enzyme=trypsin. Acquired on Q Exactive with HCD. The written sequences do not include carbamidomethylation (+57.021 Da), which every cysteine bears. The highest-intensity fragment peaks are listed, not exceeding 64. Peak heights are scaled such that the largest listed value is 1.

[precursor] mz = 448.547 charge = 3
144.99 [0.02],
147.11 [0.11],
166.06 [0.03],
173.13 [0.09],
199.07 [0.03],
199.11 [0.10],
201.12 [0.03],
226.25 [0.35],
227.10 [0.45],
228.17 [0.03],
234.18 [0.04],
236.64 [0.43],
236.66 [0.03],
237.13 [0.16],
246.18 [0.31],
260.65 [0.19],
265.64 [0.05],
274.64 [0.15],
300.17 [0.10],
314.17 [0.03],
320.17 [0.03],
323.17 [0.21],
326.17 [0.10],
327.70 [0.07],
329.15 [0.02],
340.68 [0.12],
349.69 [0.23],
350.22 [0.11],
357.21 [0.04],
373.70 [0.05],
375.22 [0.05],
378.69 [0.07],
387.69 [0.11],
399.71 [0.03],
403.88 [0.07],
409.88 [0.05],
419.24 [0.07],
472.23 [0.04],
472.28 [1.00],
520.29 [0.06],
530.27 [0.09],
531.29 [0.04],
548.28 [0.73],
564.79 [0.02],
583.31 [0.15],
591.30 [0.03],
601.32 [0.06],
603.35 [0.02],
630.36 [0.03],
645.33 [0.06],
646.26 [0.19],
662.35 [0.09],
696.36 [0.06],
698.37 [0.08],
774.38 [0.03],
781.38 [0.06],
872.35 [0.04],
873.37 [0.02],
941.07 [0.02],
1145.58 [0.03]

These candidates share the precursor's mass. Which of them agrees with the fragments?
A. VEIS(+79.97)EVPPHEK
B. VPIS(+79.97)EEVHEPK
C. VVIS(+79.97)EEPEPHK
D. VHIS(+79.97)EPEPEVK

The peptide is VHIS(+79.97)EPEPEVK (D). b and y ions matched: 1 for A, 1 for B, 1 for C and 12 for D.

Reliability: 99%
Annotation:
| m/z | ion |
|---|---|
| 147.11 | y1 |
| 246.18 | y2 |
| 375.22 | y3 |
| 472.28 | y4 |
| 236.64 | y4++ |
| 601.32 | y5 |
| 698.37 | y6 |
| 349.69 | y6++ |
| 237.13 | b2 |
| 350.22 | b3 |
| 646.26 | b5 |
| 872.35 | b7 |
| 228.17 | y2-H2O |
| 357.21 | y3-H2O |
| 583.31 | y5-H2O |
| 340.68 | y6-H2O++ |
| 419.24 | b4-H3PO4 |
| 548.28 | b5-H3PO4 |
| 274.64 | b5-H3PO4++ |
| 645.33 | b6-H3PO4 |
| 323.17 | b6-H3PO4++ |
| 774.38 | b7-H3PO4 |
| 387.69 | b7-H3PO4++ |
| 199.11 | internal EP-CO |
| 227.10 | internal EP |
| 326.17 | internal PEV |